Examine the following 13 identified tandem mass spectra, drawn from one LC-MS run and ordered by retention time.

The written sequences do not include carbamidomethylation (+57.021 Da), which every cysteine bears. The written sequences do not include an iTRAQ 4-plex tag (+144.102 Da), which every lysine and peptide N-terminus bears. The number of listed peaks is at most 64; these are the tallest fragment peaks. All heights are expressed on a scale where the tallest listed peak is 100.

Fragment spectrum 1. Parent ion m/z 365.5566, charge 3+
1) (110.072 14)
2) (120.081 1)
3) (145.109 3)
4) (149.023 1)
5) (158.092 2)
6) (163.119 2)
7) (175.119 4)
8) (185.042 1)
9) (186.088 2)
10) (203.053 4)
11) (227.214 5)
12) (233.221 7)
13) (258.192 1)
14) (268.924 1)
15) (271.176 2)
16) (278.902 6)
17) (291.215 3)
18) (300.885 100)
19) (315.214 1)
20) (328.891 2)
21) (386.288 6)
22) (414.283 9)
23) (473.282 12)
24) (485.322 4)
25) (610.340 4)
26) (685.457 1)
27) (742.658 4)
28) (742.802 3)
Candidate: IGVAHGQLR
Estimated confidence: 99%
Ions assigned:
ion	m/z
y1 +R	175.119
y4 +GQL	473.282
y5 +H	610.340
b1 +I	258.192
b2 +G	315.214
b3 +V	414.283
b4 +A	485.322
y1-NH3	158.092
y2-NH3	271.176
a3	386.288
Imm-H	110.072
intact tag	145.109

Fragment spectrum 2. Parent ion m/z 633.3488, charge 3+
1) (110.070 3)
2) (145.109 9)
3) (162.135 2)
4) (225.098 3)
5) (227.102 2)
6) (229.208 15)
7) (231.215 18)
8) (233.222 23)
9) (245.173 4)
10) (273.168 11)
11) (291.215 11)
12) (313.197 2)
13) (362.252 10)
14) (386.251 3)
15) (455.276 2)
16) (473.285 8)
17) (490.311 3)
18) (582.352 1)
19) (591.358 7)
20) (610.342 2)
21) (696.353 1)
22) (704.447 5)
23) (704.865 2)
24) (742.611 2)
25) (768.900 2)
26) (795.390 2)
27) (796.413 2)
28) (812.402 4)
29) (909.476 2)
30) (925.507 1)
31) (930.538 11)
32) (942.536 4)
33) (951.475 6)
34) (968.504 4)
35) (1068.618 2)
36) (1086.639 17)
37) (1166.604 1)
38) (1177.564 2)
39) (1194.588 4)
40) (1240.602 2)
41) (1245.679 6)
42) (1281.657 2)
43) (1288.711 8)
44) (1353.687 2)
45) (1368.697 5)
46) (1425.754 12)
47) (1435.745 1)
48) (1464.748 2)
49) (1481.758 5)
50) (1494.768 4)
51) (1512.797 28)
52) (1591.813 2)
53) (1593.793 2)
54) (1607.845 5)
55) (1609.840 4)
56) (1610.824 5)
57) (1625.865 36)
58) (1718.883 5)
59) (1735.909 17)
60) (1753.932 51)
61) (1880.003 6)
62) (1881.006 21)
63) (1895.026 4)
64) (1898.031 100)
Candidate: QLSHSDRPELTQAK
Estimated confidence: 99%
Ions assigned:
ion	m/z
y1 +K	291.215
y2 +A	362.252
y3 +Q	490.311
y4 +T	591.358
y5 +L	704.447
y7 +PE	930.538
y8 +R	1086.639
y11 +HSD	1425.754
y12 +S	1512.797
y13 +L	1625.865
b1 +Q	273.168
b2 +L	386.251
b3 +S	473.285
b4 +H	610.342
b6 +SD	812.402
b7 +R	968.504
b9 +PE	1194.588
b11²⁺ +LT	704.865
b12²⁺ +Q	768.900
y8-H2O	1068.618
y12-H2O	1494.768
b3-H2O	455.276
b7-NH3	951.475
b9-NH3	1177.564
b11-NH3²⁺	696.353
a1	245.173
a4	582.352
a9	1166.604
parent	1898.031
Imm-H	110.070
intact tag	145.109

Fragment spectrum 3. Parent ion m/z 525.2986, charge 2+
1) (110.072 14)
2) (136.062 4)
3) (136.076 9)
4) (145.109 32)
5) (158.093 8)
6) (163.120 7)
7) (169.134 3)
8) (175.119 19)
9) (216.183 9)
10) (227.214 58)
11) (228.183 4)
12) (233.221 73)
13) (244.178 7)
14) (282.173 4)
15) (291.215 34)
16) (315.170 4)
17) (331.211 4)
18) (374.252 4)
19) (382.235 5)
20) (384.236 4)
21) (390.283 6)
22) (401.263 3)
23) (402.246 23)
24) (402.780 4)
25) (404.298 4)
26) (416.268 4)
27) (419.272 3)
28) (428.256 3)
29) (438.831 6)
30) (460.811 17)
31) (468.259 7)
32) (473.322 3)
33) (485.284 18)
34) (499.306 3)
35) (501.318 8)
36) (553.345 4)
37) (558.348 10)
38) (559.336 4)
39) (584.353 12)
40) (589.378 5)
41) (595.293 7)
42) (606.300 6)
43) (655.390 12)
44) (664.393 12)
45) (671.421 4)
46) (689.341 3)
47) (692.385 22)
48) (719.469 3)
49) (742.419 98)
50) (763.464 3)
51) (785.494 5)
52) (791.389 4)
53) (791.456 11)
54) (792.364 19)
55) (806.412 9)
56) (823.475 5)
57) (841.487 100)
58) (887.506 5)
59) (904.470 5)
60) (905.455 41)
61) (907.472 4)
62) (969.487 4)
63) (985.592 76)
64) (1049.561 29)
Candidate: VSAVGLGM[Oxidation]R
Estimated confidence: 90%
Ions assigned:
ion	m/z
y1 +R	175.119
y8	806.412
b1 +V	244.178
b2 +S	331.211
b3 +A	402.246
b4 +V	501.318
b6 +GL	671.421
y1-NH3	158.093
y5-CH4SO	485.284
y6-CH4SO	584.353
y7-CH4SO	655.390
y8-CH4SO	742.419
b3-H2O	384.236
a1	216.183
a3	374.252
a4	473.322
intact tag	145.109

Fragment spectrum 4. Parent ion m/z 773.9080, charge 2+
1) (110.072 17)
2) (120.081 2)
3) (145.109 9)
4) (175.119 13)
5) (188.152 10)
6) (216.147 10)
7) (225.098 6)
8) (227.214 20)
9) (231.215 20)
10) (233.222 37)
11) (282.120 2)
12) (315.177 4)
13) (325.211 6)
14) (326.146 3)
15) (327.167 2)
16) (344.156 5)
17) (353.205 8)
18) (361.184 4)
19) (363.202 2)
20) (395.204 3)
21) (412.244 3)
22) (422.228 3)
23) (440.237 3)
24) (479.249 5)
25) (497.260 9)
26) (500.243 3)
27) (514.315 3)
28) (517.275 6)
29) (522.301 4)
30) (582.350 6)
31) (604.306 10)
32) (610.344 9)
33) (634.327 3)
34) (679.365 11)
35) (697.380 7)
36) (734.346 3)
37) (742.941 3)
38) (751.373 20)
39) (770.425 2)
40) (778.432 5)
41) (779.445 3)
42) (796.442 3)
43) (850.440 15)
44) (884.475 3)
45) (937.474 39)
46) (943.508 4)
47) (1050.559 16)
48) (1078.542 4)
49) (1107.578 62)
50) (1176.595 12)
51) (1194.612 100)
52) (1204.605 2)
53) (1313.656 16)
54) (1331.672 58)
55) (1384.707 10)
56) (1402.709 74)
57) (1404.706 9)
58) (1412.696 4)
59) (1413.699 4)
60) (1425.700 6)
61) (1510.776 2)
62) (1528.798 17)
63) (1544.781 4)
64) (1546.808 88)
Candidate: AHSGLSVFSGVGER
Estimated confidence: 99%
Ions assigned:
ion	m/z
y1 +R	175.119
y3 +GE	361.184
y5 +GV	517.275
y6 +S	604.306
y7 +F	751.373
y8 +V	850.440
y9 +S	937.474
y10 +L	1050.559
y11 +G	1107.578
y12 +S	1194.612
y13 +H	1331.672
b1 +A	216.147
b2 +H	353.205
b3 +S	440.237
b4 +G	497.260
b5 +L	610.344
b6 +S	697.380
b7 +V	796.442
b8 +F	943.508
y3-NH3	344.156
y5-NH3	500.243
y7-NH3	734.346
y12-H2O	1176.595
y13-H2O	1313.656
b3-H2O	422.228
b4-H2O	479.249
b6-H2O	679.365
b7-H2O	778.432
a1	188.152
a2	325.211
a3	412.244
a5	582.350
parent	1546.808
internal-HS	225.098
internal-HSG	282.120
internal-HSGL	395.204
Imm-H	110.072
Imm-F	120.081
intact tag	145.109

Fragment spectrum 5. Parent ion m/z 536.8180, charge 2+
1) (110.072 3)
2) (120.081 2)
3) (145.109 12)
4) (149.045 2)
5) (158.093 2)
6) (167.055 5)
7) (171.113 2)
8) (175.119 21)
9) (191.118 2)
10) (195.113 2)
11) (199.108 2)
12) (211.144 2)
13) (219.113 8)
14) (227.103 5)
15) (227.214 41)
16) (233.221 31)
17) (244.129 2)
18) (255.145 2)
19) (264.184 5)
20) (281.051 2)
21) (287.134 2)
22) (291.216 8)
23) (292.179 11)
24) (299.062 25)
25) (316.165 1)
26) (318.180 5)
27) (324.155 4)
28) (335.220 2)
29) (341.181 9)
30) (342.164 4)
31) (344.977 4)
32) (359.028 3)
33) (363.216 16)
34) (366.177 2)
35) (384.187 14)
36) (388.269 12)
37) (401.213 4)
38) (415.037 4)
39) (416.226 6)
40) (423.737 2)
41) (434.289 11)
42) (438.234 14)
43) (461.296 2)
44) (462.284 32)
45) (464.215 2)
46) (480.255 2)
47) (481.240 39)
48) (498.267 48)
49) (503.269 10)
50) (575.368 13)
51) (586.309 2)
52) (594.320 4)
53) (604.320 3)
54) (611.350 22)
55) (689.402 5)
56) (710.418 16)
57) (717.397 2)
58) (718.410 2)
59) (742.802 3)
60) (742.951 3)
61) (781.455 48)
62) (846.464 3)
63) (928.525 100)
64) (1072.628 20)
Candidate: FAVLPPER
Estimated confidence: 99%
Ions assigned:
ion	m/z
y1 +R	175.119
y3 +PE	401.213
y4 +P	498.267
y5 +L	611.350
y6 +V	710.418
y7 +A	781.455
b1 +F	292.179
b2 +A	363.216
b3 +V	462.284
b4 +L	575.368
y1-NH3	158.093
y2-NH3	287.134
y3-NH3	384.187
y4-H2O	480.255
y4-NH3	481.240
y5-NH3	594.320
a1	264.184
a2	335.220
a3	434.289
parent	1072.628
internal-AV	171.113
internal-PP	195.113
internal-PE-CO	199.108
internal-LP	211.144
internal-PE	227.103
internal-PPE	324.155
Imm-F	120.081
intact tag	145.109

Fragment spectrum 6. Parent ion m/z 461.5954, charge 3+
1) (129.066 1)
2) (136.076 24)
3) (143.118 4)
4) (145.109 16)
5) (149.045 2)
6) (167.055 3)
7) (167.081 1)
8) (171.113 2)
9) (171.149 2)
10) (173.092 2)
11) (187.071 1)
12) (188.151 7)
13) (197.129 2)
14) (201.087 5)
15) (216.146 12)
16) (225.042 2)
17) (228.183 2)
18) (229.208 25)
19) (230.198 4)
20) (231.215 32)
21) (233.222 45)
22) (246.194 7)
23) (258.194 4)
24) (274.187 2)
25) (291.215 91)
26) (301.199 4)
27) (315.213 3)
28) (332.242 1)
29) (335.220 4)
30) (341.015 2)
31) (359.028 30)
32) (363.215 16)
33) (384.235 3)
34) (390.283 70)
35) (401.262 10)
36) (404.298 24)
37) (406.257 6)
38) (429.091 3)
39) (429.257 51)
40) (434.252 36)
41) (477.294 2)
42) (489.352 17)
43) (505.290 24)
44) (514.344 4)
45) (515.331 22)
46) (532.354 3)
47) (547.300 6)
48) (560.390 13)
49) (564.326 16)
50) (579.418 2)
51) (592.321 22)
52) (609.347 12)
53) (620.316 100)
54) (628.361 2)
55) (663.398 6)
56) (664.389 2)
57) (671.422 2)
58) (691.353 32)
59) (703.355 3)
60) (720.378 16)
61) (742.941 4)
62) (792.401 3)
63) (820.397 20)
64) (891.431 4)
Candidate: LGNYQMQLK
Estimated confidence: 99%
Ions assigned:
ion	m/z
y1 +K	291.215
y2 +L	404.298
y3 +Q	532.354
y4 +M	663.398
b1 +L	258.194
b2 +G	315.213
b3 +N	429.257
b4 +Y	592.321
b5 +Q	720.378
y1-NH3	274.187
y3-H2O	514.344
y3-NH3	515.331
b5-NH3	703.355
a1	230.198
a3	401.262
a4	564.326
Imm-Y	136.076
intact tag	145.109
Looks chimeric with: AFAADAEAVVK, 3+, precursor 460.60. Ions: b2 363.215, y2 390.283, b3 434.252, y3 489.352, b4 505.290, y4 560.390, b5 620.316, b6 691.353, b7 820.397, b8 891.431

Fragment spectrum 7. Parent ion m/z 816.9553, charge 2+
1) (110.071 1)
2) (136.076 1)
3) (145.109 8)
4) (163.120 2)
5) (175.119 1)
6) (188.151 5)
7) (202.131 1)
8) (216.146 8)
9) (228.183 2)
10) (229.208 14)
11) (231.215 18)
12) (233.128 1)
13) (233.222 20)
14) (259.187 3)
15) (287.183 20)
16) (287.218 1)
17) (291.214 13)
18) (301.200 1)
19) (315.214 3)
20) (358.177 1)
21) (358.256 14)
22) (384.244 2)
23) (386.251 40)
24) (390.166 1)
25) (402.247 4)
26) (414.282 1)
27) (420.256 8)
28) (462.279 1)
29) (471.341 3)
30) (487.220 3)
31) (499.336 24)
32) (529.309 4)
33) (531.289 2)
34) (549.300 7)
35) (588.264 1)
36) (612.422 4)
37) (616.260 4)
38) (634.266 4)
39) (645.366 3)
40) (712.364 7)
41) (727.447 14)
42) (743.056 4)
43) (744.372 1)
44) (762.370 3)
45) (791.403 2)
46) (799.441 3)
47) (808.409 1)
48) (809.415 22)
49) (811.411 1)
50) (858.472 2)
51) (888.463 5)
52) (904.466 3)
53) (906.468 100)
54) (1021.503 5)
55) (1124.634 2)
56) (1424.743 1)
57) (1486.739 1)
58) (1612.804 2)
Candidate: AAVLIDPPYEEK
Estimated confidence: 99%
Ions assigned:
ion	m/z
y1 +K	291.214
y2 +E	420.256
y3 +E	549.300
y4 +Y	712.364
y5 +P	809.415
y6 +P	906.468
y7 +D	1021.503
b1 +A	216.146
b2 +A	287.183
b3 +V	386.251
b4 +L	499.336
b5 +I	612.422
b6 +D	727.447
y2-H2O	402.247
y3-H2O	531.289
y5-H2O	791.403
y6-H2O	888.463
a1	188.151
a2	259.187
a3	358.256
a4	471.341
internal-PPY	358.177
internal-PYE	390.166
internal-PPYE	487.220
internal-PPYEE	616.260
Imm-Y	136.076
intact tag	145.109

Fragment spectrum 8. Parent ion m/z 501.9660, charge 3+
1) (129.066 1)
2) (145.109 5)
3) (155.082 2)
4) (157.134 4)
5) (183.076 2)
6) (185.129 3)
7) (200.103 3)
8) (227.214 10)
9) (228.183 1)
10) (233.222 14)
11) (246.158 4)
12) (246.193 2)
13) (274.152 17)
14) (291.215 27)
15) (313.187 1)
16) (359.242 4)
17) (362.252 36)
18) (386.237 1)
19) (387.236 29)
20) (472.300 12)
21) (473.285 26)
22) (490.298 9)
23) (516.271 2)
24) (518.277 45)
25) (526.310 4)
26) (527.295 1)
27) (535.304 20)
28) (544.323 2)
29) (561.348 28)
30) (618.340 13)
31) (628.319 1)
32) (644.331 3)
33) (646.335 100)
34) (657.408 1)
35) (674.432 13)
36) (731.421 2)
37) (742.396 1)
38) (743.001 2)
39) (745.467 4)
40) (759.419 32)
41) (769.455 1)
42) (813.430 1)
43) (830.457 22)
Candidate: EIMQIALAQAK
Estimated confidence: 99%
Ions assigned:
ion	m/z
y1 +K	291.215
y2 +A	362.252
y4 +AQ	561.348
y5 +L	674.432
y6 +A	745.467
b1 +E	274.152
b2 +I	387.236
b3 +M	518.277
b4 +Q	646.335
b5 +I	759.419
b6 +A	830.457
y3-H2O	472.300
y3-NH3	473.285
y4-NH3	544.323
y5-NH3	657.408
b4-H2O	628.319
b5-NH3	742.396
b6-NH3	813.430
a1	246.158
a2	359.242
a4	618.340
a5	731.421
internal-IA-CO	157.134
internal-IA	185.129
internal-AQ	200.103
internal-QIA	313.187
intact tag	145.109

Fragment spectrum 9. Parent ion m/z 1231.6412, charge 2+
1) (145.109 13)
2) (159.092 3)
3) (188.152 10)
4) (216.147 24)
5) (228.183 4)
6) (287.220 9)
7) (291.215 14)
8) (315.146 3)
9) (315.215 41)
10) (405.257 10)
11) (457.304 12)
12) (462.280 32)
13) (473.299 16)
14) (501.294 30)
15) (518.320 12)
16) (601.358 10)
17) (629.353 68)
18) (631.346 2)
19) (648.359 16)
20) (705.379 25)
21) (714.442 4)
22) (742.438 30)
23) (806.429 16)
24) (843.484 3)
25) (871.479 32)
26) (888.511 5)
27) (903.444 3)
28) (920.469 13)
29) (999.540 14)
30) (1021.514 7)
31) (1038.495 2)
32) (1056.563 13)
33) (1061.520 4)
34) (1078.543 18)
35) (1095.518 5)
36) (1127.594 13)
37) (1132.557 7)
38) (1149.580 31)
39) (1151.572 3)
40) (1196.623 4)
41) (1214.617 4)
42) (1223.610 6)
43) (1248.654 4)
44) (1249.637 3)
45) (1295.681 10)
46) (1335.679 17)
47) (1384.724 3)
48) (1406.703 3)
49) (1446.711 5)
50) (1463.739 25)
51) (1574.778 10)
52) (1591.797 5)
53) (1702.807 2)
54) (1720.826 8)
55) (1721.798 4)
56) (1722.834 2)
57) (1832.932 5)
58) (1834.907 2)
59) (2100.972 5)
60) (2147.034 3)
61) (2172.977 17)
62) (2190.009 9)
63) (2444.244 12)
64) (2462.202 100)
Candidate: AVWQLEQGASVAGTNTGWGNK
Estimated confidence: 99%
Ions assigned:
ion	m/z
y1 +K	291.215
y2 +N	405.257
y3 +G	462.280
y4 +W	648.359
y5 +G	705.379
y6 +T	806.429
y7 +N	920.469
y8 +T	1021.514
y9 +G	1078.543
y10 +A	1149.580
y11 +V	1248.654
y12 +S	1335.679
y13 +A	1406.703
y14 +G	1463.739
y15 +Q	1591.797
y16 +E	1720.826
b1 +A	216.147
b2 +V	315.215
b3 +W	501.294
b4 +Q	629.353
b5 +L	742.438
b6 +E	871.479
b7 +Q	999.540
b8 +G	1056.563
b9 +A	1127.594
b10 +S	1214.617
b12 +VA	1384.724
y7-NH3	903.444
y9-NH3	1061.520
y10-NH3	1132.557
y14-NH3	1446.711
y15-NH3	1574.778
b10-H2O	1196.623
b11-H2O	1295.681
a1	188.152
a2	287.220
a3	473.299
a4	601.358
a5	714.442
a6	843.484
internal-WQ	315.146
Imm-W	159.092
intact tag	145.109

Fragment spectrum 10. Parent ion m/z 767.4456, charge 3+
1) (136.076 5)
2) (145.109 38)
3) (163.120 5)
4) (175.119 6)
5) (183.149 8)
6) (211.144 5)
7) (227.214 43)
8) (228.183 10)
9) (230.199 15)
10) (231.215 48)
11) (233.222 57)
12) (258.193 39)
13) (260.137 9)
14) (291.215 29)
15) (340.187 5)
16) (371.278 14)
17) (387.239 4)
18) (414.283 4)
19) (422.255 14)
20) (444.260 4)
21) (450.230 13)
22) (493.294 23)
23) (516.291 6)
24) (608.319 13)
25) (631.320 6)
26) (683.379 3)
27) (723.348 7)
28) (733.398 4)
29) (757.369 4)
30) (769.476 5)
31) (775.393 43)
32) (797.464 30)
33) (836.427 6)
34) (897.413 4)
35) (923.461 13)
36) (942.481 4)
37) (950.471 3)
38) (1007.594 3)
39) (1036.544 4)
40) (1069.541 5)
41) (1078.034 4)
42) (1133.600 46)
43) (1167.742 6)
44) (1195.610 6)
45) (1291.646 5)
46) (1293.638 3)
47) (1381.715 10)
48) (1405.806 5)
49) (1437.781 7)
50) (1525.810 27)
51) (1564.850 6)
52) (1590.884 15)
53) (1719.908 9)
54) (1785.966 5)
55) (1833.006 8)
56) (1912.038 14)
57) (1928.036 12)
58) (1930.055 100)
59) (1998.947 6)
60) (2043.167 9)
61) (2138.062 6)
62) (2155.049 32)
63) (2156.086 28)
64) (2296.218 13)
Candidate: LIPLEANKPLSLDDAMK
Estimated confidence: 99%
Ions assigned:
ion	m/z
y1 +K	291.215
y2 +M	422.255
y3 +A	493.294
y4 +D	608.319
y5 +D	723.348
y6 +L	836.427
y7 +S	923.461
y8 +L	1036.544
y9 +P	1133.600
y10 +K	1405.806
y12 +AN	1590.884
y13 +E	1719.908
y14 +L	1833.006
y15 +P	1930.055
b1 +L	258.193
b2 +I	371.278
b8	1167.742
y15-H2O	1912.038
a1	230.199
internal-IP-CO	183.149
internal-IP	211.144
internal-PLE	340.187
internal-PLEANK	797.464
intact tag	145.109

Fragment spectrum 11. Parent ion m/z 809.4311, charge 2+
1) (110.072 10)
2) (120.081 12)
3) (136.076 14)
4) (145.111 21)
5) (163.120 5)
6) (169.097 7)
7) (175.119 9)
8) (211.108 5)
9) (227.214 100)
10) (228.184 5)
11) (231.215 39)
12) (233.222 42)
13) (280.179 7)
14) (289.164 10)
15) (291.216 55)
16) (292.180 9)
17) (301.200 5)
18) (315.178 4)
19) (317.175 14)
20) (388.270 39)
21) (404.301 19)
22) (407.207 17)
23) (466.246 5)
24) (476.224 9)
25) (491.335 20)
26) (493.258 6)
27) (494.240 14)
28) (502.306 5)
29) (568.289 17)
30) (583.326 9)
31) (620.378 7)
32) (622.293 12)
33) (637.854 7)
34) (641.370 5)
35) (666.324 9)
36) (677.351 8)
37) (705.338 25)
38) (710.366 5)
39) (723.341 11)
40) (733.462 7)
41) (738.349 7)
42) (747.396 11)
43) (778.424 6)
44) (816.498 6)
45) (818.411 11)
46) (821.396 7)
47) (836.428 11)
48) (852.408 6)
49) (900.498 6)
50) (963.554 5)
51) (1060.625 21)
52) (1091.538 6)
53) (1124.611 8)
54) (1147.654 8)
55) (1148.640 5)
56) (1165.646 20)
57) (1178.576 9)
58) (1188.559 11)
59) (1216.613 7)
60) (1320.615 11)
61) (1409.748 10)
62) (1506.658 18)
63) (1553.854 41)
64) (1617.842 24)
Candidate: FDSPFM[Oxidation]LESLK
Estimated confidence: 90%
Ions assigned:
ion	m/z
y1 +K	291.216
y2 +L	404.301
y3 +S	491.335
y4 +E	620.378
y5 +L	733.462
y8 +PFM[Oxidation]	1124.611
b1 +F	292.180
b2 +D	407.207
b3 +S	494.240
y6-CH4SO	816.498
y8-CH4SO	1060.625
y9-CH4SO	1147.654
b3-H2O	476.224
b6-CH4SO	821.396
a3	466.246
Imm-F	120.081
intact tag	145.111

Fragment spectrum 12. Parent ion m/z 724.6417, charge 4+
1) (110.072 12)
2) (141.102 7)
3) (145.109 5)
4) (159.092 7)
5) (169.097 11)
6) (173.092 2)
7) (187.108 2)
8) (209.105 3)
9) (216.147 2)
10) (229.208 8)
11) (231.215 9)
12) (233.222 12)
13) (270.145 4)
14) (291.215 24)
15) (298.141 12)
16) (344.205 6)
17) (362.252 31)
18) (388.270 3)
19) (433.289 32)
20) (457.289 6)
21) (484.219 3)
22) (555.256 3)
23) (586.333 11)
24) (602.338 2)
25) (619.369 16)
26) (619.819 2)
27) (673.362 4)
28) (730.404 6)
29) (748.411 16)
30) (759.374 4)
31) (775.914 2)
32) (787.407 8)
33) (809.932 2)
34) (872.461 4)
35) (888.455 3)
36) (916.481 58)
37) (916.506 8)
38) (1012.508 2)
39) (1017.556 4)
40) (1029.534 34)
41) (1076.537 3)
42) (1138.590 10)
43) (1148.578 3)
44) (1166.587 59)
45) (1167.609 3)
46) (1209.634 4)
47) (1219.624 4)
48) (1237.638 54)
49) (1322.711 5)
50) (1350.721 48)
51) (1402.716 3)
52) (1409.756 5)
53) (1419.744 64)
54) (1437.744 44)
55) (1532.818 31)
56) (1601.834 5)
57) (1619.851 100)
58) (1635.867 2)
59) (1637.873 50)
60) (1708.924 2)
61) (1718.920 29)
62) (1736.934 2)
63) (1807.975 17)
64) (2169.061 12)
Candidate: AQLESNELHALSISVAATPAEWAAK
Estimated confidence: 99%
Ions assigned:
ion	m/z
y1 +K	291.215
y2 +A	362.252
y3 +A	433.289
y4 +W	619.369
y5 +E	748.411
y7 +PA	916.506
y8 +T	1017.556
b1 +A	216.147
b2 +Q	344.205
b3 +L	457.289
b4 +E	586.333
b5 +S	673.362
b6 +N	787.407
b8 +EL	1029.534
b9 +H	1166.587
b10 +A	1237.638
b11 +L	1350.721
b12 +S	1437.744
b13²⁺ +I	775.914
b14 +S	1637.873
b15 +V	1736.934
b16 +A	1807.975
y4-NH3	602.338
y5-H2O	730.404
b8-NH3	1012.508
b9-H2O	1148.578
b10-H2O	1219.624
b12-H2O	1419.744
b13-H2O	1532.818
b14-H2O	1619.851
b15-H2O	1718.920
a10	1209.634
a11	1322.711
a12	1409.756
internal-PA-CO	141.102
internal-PA	169.097
internal-AT	173.092
internal-SV	187.108
internal-HA	209.105
internal-ATP	270.145
internal-PAE	298.141
internal-PAEW	484.219
internal-PAEWA	555.256
Imm-H	110.072
Imm-W	159.092
intact tag	145.109

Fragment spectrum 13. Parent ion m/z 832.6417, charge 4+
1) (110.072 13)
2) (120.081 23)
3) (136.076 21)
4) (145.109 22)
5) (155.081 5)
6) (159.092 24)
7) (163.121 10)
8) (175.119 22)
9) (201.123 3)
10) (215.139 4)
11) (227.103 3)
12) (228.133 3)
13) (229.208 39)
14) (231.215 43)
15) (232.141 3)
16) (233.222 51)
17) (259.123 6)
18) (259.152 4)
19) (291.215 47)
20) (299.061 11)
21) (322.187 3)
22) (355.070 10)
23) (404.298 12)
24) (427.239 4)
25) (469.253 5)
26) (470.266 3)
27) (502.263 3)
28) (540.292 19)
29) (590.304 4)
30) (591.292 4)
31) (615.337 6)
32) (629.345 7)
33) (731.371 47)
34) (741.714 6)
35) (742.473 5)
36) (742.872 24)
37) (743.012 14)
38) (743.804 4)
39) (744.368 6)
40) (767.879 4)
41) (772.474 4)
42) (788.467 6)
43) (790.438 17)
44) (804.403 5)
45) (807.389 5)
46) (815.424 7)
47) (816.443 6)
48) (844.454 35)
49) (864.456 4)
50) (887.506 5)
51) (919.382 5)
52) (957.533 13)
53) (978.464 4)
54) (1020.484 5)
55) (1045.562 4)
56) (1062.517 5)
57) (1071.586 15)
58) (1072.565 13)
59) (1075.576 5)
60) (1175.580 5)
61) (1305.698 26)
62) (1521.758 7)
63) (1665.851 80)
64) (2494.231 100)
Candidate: LTEQDILNWIGPEDDYM[Oxidation]NDDHLAFFR
Estimated confidence: 90%
Ions assigned:
ion	m/z
y1 +R	175.119
y2 +F	322.187
y3 +F	469.253
y4 +A	540.292
y6 +HL	790.438
y8 +DD	1020.484
b5	731.371
b6 +I	844.454
b7 +L	957.533
b8 +N	1071.586
b3-H2O	470.266
Imm-H	110.072
Imm-F	120.081
Imm-Y	136.076
Imm-W	159.092
intact tag	145.109

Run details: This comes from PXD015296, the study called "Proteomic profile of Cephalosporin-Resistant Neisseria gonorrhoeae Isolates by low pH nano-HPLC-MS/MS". The sample comes from Neisseria gonorrhoeae. The sample: material: cells; medium: GC agar; time: 20 h growth; extract: whole-cell lysate, tryptic peptides; itraq channels: reference strain ATCC 49226 (114) and three cephalosporin-resistant clinical isolates (115, 116, 117). Proteins were digested with trypsin. Recorded on Q Exactive.